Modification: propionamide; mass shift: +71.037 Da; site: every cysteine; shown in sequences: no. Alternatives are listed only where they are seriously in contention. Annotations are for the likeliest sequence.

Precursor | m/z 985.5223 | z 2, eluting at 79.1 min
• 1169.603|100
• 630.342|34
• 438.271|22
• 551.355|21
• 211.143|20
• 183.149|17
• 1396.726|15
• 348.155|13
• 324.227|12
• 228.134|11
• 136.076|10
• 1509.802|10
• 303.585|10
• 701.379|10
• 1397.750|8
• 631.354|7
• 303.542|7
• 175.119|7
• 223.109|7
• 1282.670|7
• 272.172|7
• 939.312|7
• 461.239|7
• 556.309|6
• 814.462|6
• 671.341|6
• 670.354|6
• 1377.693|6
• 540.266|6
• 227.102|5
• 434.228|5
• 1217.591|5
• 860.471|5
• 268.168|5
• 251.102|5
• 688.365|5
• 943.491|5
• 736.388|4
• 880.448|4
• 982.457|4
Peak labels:
434.228: y(4)
630.342: y(6) +PV
701.379: y(7) +A
814.462: y(8) +L
943.491: y(9) +E
1169.603: y(11) +PE
1282.670: y(12) +I
1396.726: y(13) +N
1509.802: y(14) +L
860.471: y(16)²⁺ +PI
251.102: b(2) +SY
348.155: b(3) +P
461.239: b(4) +I
688.365: b(6) +LN
556.309: b(5)-H2O
670.354: b(6)-H2O
671.341: b(6)-NH3
223.109: a(2)
183.149: PI-CO internal
211.143: PI internal
227.102: PE internal
228.134: LN internal
324.227: PIL internal
438.271: PILN internal
540.266: PEELA internal
551.355: PILNI internal
136.076: Imm-Y
Candidates, best first:
1) SYPILNIPEELAPVATDK, 90%
Modifications: none; Chemical formula: C90H144N20O29; Theoretical neutral mass: 1969.0408 Da; Share of listed intensity explained: 82%; Cleavages seen: 11 of 17; Protein match: Carboxylic ester hydrolase (BREH1, F6RL89); Position in protein: 385-402; Order not shown by the fragments: S1-Y2, P8-E9, P13-V14, A15-K18

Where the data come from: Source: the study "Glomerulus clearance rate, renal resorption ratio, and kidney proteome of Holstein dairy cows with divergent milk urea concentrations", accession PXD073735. Sample: Bos taurus. Sample details: strain: German Holstein; material: kidney cortex and medulla; medium: total mixed ration, 15% crude protein. Proteolytic enzyme: trypsin. Instrument | Q Exactive HF.